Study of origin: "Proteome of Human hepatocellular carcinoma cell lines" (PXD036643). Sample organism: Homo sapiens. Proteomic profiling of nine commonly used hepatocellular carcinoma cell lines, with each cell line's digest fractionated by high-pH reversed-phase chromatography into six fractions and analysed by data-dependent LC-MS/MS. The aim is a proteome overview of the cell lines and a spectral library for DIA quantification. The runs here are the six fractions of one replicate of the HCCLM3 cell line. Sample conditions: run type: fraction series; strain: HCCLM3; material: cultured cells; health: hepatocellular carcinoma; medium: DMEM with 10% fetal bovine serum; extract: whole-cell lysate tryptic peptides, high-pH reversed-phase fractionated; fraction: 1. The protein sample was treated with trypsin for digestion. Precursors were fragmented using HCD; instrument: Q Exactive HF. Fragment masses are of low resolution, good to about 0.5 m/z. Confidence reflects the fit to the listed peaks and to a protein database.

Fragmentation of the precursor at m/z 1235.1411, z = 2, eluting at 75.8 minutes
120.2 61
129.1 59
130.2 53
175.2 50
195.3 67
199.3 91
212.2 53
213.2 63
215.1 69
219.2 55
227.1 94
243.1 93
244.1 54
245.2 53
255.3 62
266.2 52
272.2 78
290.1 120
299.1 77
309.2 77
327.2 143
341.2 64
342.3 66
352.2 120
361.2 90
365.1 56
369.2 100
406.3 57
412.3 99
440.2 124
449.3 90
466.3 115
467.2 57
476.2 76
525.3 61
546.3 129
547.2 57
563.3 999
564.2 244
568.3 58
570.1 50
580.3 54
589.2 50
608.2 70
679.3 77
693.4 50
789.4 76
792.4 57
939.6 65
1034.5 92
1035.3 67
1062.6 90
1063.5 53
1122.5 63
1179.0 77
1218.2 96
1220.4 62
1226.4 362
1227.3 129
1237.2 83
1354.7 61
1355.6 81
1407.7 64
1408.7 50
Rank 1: ILGGVISAISEAAAQYNPEPPPPR with a sodium ion in place of a proton (+21.982 Da) (unlocalised)
P(correct): 40%
Could also be: nothing close
Marked peaks:
- y(1)+ +R, 175.2
- y(2)+ +P, 272.2
- y(3)+ +P, 369.2
- y(4)+ +P, 466.3
- y(5)+ +P, 563.3
- y(7)+ +PE, 789.4
- y(13)+, 1407.7
- b(2)+ +IL, 227.1
- b(4)+ +GG, 341.2
- b(5)+ +V, 440.2
- b(11)+, 1062.6
- y(3)-NH3+, 352.2
- y(4)-NH3+, 449.3
- y(5)-NH3+, 546.3
- b(3)-H2O+, 266.2
- b(8)-H2O+, 693.4
- a(2)+, 199.3
- a(5)+, 412.3
- a(6)+, 525.3
- a(11)+, 1034.5
- p-H2O++, 1226.4
- y(5)-NH3+ M+1, 547.2
- y(5)+ M+1, 564.2
- b(11)+ M+1, 1063.5
- y(13)+ M+1, 1408.7